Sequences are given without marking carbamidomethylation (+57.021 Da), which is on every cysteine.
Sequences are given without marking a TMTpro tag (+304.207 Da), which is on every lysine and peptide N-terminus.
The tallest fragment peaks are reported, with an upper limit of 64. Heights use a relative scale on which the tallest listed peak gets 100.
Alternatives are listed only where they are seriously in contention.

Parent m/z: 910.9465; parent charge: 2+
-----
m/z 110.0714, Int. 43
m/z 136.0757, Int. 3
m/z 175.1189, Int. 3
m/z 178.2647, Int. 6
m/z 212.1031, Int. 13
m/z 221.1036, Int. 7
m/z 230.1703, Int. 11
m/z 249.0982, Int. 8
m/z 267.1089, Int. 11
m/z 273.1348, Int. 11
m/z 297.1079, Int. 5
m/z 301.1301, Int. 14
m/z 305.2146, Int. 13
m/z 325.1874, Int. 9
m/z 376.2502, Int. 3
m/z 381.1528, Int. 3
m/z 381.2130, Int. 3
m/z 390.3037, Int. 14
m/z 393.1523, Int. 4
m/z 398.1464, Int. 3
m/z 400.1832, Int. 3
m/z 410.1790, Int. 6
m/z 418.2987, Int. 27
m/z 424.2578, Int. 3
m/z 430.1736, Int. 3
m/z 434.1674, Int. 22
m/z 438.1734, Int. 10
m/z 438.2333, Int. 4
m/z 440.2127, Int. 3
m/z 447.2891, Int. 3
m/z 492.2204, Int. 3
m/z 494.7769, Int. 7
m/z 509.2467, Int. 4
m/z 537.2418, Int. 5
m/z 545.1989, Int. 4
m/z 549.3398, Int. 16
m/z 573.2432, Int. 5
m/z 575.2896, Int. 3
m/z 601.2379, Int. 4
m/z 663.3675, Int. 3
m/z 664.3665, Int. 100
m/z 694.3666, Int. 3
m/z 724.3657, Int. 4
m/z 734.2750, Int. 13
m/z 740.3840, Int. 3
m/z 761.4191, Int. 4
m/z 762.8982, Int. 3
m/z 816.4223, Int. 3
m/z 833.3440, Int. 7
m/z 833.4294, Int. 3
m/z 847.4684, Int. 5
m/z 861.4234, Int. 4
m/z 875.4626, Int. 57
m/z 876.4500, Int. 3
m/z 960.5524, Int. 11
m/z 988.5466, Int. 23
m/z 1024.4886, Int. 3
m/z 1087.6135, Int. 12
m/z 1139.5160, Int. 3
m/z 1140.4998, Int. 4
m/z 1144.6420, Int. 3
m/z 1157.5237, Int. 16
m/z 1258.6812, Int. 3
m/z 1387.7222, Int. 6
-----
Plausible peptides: {"IMDPNIVGNEHYD": "99%"}
Mods: only the fixed ones; Elemental formula: C73[13C]7H122N18[15N]2O26S; Theoretical neutral mass: 1819.8735 Da; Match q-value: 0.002; Measured neutral mass: 1819.878 Da; Peptide ends: one end was not made by the enzyme
Fragment assignments: imm H at 110.0714 | imm Y at 136.0757 | int(PN) at 212.1031 | int(EH-H2O) at 249.0982 | int(EH) at 267.1089 | int(HY-CO) at 273.1348 | y_2 at 297.1079 | int(HY) at 301.1301 | whole tag at 305.2146 | int(PNI) at 325.1874 | int(NEH) at 381.1528 | a_1 at 390.3037 | int(VGNE) at 400.1832 | b_1 at 418.2987 | int(PNIV) at 424.2578 | int(EHY) at 430.1736 | y_3 at 434.1674 | int(GNEH) at 438.1734 | int(DPNI) at 440.2127 | y_4-H2O at 545.1989 | b_2 at 549.3398 | b_3 at 664.3665 | y_6 at 734.2750 | b_4 at 761.4191 | b_11++ at 762.8982 | y_7 at 833.3440 | a_5 at 847.4684 | b_5 at 875.4626 | a_6 at 960.5524 | b_6 at 988.5466 | b_7 at 1087.6135 | y_10-H2O at 1139.5160 | y_10-NH3 at 1140.4998 | b_8 at 1144.6420 | y_10 at 1157.5237 | b_9 at 1258.6812 | b_10 at 1387.7222

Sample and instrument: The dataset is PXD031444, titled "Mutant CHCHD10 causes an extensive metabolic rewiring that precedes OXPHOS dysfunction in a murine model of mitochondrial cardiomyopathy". The sample is from Mus musculus. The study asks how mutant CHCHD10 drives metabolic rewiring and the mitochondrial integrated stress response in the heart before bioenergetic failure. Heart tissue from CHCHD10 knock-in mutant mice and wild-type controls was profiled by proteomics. Sample details: material: heart. The protease used was trypsin. Instrument: Orbitrap Fusion Lumos (fragmentation by HCD).